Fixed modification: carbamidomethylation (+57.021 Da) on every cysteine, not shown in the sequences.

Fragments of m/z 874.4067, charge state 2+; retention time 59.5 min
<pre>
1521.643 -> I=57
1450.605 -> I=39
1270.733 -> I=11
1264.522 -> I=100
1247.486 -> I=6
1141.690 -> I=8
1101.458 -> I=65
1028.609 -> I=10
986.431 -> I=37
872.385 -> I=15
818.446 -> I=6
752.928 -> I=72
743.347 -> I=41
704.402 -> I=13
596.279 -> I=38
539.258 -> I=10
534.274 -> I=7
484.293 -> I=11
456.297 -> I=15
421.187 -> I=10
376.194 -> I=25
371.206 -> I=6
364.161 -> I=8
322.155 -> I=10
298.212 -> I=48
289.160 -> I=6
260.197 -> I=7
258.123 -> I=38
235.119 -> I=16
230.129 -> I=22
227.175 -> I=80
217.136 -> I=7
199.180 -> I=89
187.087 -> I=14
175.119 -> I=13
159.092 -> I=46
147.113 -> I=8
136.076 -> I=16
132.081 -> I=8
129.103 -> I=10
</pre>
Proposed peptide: LIAWYDNEFGYSNR
Probability correct: 99%
Runners-up: none close
PTMs: none
Theoretical neutral mass: 1746.8002 Da
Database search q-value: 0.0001
Protein: Glyceraldehyde-3-phosphate dehydrogenase (PSYICH_LOCUS6819, A0A9P0CV10)
Residues: 307-320
Taxon: Psylliodes chrysocephalus
Measured neutral mass: 1746.799 Da
Marked peaks:
175.12 → y1
289.16 → y2
376.19 → y3
539.26 → y4
596.28 → y5
743.35 → y6
872.39 → y7
986.43 → y8
1101.46 → y9
1264.52 → y10
1450.61 → y11
1521.64 → y12
227.18 → b2
298.21 → b3
484.29 → b4
1247.49 → y10-17
199.18 → a2
456.30 → a4
230.13 → internal AW-28
258.12 → internal AW
371.21 → internal IAW
421.19 → internal AWY
534.27 → internal IAWY
136.08 → imm. Y
159.09 → imm. W

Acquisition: Source organism: Psylliodes chrysocephalus. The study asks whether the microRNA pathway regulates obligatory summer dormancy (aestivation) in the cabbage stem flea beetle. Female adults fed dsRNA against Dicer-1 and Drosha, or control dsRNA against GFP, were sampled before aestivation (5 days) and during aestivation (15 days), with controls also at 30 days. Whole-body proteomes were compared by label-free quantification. Experimental condition: material: whole body, adult females (pool of 4). The proteins underwent trypsin digestion. The instrument was Q Exactive, and the fragmentation method was HCD.